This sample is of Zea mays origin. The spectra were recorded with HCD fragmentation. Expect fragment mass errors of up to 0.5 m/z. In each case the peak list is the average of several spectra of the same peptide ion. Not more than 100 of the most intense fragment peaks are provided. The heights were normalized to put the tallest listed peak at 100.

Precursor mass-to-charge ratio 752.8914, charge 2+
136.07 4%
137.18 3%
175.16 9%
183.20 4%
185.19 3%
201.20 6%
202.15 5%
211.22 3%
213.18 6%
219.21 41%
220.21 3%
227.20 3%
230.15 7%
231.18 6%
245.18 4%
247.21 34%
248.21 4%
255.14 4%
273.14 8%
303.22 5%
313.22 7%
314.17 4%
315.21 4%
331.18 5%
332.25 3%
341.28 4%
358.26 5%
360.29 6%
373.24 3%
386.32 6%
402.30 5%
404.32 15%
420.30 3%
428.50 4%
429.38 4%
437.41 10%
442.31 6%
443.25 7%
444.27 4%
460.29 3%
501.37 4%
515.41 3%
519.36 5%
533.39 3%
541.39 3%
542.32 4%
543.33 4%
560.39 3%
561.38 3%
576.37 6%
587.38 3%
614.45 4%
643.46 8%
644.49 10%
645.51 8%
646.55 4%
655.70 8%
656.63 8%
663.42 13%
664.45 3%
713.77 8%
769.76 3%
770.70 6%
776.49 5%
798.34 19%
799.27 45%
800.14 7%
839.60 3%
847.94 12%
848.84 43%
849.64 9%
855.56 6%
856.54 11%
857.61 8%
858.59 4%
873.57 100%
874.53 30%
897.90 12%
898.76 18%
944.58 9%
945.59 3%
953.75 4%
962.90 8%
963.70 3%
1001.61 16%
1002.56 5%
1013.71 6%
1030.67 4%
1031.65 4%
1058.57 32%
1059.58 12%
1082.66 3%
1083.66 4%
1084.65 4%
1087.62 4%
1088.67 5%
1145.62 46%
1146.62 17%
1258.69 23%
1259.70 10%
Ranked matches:
  FVLSGGAPLSGDTQR 0.99
Chemical formula: C65H105N19O22
Calculated monoisotopic mass: 1503.7682 Da
Intensity explained: 52%
Fragment matches: y1 at 175.16, y2 at 303.22, y3 at 404.32, y4 at 519.36, y5 at 576.37, y6 at 663.42, y7 at 776.49, y8 at 873.57, y8^2+ at 437.41, y9 at 944.58, y10 at 1001.61, y11 at 1058.57, y12 at 1145.62, y13 at 1258.69, b2 at 247.21, b3 at 360.29, b6 at 561.38, y3-H2O at 386.32, y8-H2O at 855.56, y8-NH3 at 856.54, b6-H2O at 543.33, b7-H2O at 614.45, b12-H2O at 1083.66, a2 at 219.21, a6 at 533.39, y6 isotope at 664.45, y8 isotope at 874.53, y9 isotope at 945.59, y10 isotope at 1002.56, y11 isotope at 1059.58, y12 isotope at 1146.62, y13 isotope at 1259.70